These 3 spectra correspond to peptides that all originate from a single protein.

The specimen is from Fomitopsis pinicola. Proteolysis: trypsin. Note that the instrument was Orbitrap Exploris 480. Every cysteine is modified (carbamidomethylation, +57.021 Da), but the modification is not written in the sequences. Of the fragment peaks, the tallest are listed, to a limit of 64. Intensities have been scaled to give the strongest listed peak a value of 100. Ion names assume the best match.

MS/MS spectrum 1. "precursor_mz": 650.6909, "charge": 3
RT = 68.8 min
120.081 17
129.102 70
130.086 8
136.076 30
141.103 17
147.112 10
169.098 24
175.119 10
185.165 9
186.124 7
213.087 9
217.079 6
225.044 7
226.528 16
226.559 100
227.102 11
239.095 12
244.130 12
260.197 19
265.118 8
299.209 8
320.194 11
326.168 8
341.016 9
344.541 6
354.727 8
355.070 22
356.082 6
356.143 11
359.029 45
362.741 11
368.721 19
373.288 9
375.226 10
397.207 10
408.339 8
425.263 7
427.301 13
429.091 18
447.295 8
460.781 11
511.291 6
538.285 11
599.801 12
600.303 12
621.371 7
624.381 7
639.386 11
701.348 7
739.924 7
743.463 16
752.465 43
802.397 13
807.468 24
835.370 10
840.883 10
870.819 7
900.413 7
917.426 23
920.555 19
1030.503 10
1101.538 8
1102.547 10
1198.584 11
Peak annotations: {"260.197": "y2 +KL", "375.226": "y3 +D", "538.285": "y4 +Y", "701.348": "y5 +Y", "802.397": "y6 +T", "917.426": "y7 +D", "1030.503": "y8 +L", "1101.538": "y9 +A", "1198.584": "y10 +P", "599.801": "y10²⁺", "186.124": "b2 +KG", "299.209": "b3 +L", "427.301": "b4 +K", "639.386": "b6 +PD", "320.194": "b6²⁺", "752.465": "b7 +I", "425.263": "b8²⁺ +P", "920.555": "b9 +A", "460.781": "b9²⁺", "169.098": "b2-NH3", "141.103": "b3-H2O²⁺", "621.371": "b6-H2O", "326.168": "int PDI", "397.207": "int DIPA", "136.076": "imm. Y", "600.303": "y10²⁺+i", "1102.547": "y9+i"}
Suggested sequence: KGLKPDIPALDTYYDKL (confidence 0.99)

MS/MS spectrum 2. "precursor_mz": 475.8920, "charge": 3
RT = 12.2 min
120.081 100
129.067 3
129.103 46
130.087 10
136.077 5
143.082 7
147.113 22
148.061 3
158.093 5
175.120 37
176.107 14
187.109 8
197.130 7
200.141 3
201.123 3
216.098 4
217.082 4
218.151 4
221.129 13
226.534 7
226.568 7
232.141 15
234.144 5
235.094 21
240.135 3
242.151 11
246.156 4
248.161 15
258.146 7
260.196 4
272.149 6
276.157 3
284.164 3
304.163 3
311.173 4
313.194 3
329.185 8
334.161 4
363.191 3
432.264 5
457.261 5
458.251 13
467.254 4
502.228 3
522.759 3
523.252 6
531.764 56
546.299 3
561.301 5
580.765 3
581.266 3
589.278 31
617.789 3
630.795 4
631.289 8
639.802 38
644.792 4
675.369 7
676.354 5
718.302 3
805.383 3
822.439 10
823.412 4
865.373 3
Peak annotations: {"175.120": "y1 +R", "304.163": "y2 +E", "561.301": "y4 +EK", "531.764": "y8²⁺", "589.278": "y9²⁺ +D", "639.802": "y10²⁺ +T", "865.373": "b7", "158.093": "y1-NH3", "272.149": "y4-H2O²⁺", "522.759": "y8-H2O²⁺", "523.252": "y8-NH3²⁺", "580.765": "y9-NH3²⁺", "630.795": "y10-H2O²⁺", "631.289": "y10-NH3²⁺", "221.129": "a2", "217.082": "int TD", "240.135": "int EK-H2O", "258.146": "int EK", "502.228": "int DTRE", "120.081": "imm. F", "581.266": "y9-NH3²⁺+i"}
Suggested sequence: FTDTREDEKER (confidence 0.99)

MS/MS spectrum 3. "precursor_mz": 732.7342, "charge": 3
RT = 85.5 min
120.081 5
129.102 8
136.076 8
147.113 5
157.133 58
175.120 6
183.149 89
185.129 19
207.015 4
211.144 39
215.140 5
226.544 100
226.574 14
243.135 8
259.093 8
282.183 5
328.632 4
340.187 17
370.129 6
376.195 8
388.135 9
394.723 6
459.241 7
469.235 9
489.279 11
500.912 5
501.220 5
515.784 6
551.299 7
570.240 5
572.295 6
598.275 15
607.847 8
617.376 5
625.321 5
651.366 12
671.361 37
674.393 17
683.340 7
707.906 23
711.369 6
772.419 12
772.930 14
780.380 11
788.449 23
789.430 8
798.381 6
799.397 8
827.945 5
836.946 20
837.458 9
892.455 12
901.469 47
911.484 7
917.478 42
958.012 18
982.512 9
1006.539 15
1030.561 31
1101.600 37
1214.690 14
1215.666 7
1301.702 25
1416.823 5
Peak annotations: {"175.120": "y1 +R", "376.195": "y3 +NS", "489.279": "y4 +I", "617.376": "y5 +K", "674.393": "y6 +G", "788.449": "y7 +N", "394.723": "y7²⁺", "917.478": "y8 +E", "459.241": "y8²⁺", "1030.561": "y9 +I", "515.784": "y9²⁺", "1101.600": "y10 +A", "551.299": "y10²⁺", "1214.690": "y11 +L", "607.847": "y11²⁺", "1301.702": "y12 +S", "651.366": "y12²⁺", "707.906": "y13²⁺ +L", "772.419": "y14²⁺ +E", "836.946": "y15²⁺ +E", "901.469": "y16²⁺ +E", "958.012": "y17²⁺ +I", "1006.539": "y18²⁺ +P", "671.361": "y18³⁺", "185.129": "b2 +AL", "282.183": "b3 +P", "982.512": "b9", "827.945": "y15-H2O²⁺", "892.455": "y16-H2O²⁺", "157.133": "a2", "183.149": "int LP-CO", "211.144": "int LP", "215.140": "int IE-CO", "243.135": "int IE", "259.093": "int EE", "340.187": "int PIE", "388.135": "int EEE", "501.220": "int IEEE", "598.275": "int PIEEE"}
Suggested sequence: ALPIEEELSLAIENGKINSR (confidence 0.99)

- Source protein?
  Elongation factor 2 (FOMPIDRAFT_1023239, S8E972, Fomitopsis schrenkii).

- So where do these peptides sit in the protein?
  FTDTREDEKER (56-66), ALPIEEELSLAIENGKINSR (590-609), KGLKPDIPALDTYYDKL (826-842).

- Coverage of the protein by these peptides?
  Coverage = 48/842 residues = 6%.